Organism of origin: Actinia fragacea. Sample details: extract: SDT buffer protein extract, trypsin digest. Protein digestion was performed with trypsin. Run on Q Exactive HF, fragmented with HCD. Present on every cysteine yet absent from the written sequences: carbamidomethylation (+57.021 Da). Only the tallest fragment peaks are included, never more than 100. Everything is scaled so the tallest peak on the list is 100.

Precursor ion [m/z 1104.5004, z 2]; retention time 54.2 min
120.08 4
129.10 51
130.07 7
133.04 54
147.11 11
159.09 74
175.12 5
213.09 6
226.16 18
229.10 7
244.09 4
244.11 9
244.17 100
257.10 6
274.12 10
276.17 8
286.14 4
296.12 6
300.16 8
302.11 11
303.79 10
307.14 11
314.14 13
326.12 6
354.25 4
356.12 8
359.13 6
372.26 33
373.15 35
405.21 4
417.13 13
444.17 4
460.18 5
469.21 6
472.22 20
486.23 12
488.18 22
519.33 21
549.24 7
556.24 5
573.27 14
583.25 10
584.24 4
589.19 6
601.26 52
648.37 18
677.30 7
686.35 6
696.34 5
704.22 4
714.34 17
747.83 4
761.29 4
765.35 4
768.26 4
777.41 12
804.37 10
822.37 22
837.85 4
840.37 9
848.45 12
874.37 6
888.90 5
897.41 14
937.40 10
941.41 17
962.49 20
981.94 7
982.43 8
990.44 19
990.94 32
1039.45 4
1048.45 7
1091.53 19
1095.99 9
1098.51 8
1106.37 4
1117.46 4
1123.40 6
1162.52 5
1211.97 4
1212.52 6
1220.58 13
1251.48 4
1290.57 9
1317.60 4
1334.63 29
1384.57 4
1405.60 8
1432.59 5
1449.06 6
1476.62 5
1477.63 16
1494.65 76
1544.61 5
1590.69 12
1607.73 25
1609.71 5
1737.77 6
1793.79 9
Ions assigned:
147.11,y1
244.17,y2
372.26,y3
519.33,y4
648.37,y5
777.41,y6
848.45,y7
962.49,y8
1091.53,y9
1220.58,y10
1334.63,y11
1494.65,y12
747.83,y12++
1607.73,y13
804.37,y13++
1793.79,y15
897.41,y15++
990.44,y16++
472.22,b4
601.26,b5
714.34,b6
874.37,b7
1117.46,b9
129.10,y1-H2O
226.16,y2-H2O
354.25,y3-H2O
1317.60,y11-NH3
1477.63,y12-NH3
888.90,y15-NH3++
1039.45,y17-NH3++
583.25,b5-H2O
696.34,b6-H2O
573.27,a5
686.35,a6
1095.99,parent-NH3++
244.09,internal NE
244.11,internal WG
274.12,internal IC
276.17,internal FK
300.16,internal GEI
302.11,internal DW
359.13,internal DWG
373.15,internal WGE
405.21,internal EFK
444.17,internal EENA
460.18,internal GEIC
486.23,internal WGEI
488.18,internal DWGE
120.08,immonium F
133.04,immonium C(cam)
159.09,immonium W
990.94,y16++ isotope
Sequences that fit: {"LDWGEICNEENAEEFKPK": "confident, 99%"}
Calculated monoisotopic mass: 2206.9841 Da
Cleavages seen: 16 of 17
From protein: Failed axon connections homolog (LOC116292858, A0A6P8HM51)
Residues: 293-310
Precursor neutral mass: 2206.986 Da
Specificity: one end was not made by the enzyme
Order not fixed by the main ion series: L1-D2